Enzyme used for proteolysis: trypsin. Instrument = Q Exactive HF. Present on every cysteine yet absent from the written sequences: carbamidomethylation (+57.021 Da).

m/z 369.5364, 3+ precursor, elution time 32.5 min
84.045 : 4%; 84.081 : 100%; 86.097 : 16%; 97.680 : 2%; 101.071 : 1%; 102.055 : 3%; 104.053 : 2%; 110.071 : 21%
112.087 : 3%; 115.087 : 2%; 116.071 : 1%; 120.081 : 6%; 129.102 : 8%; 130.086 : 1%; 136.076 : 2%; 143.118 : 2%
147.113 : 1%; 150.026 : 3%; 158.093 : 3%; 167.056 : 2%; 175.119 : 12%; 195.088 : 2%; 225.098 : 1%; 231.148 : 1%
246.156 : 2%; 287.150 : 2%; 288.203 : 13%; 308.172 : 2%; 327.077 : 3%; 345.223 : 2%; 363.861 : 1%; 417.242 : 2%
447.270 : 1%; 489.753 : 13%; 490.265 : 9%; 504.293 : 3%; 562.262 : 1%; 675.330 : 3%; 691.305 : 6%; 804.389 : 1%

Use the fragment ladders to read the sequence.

A neutral mass of 1105.587 Da follows from the precursor at m/z 369.5364 with charge 3+.

y series, read from the C-terminus, beginning at water plus a proton (19.018):
y1 175.119: +156.101 = R
y2 288.203: +113.084 = L/I
y3 417.242: +129.039 = E
y5 675.330: +258.088 = maybe E + E
From the final y ion to the whole peptide (MH+): 431.26 = a gap, left open

Sequence with mass gaps: <431.26><258.088>ELR. Leu and Ile weigh the same, so both are written L.

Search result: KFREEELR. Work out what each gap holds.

431.26: KFR, 431.264 by calculation
258.088: EE, 258.085 by calculation
Calculated mass 1105.588 Da; observed 1105.587 Da.

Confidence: 0.99
Interpreted peaks: E-H2O immonium 84.045; K-NH3 immonium 84.081; L/I immonium 86.097; E immonium 102.055; R-NH3 immonium 112.087; F immonium 120.081; y1-NH3 158.093; y1 175.119; y2 288.203; parent-NH3 3+ 363.861; y3 417.242; y7 2+ 489.753; FREE internal 562.262; y5 675.330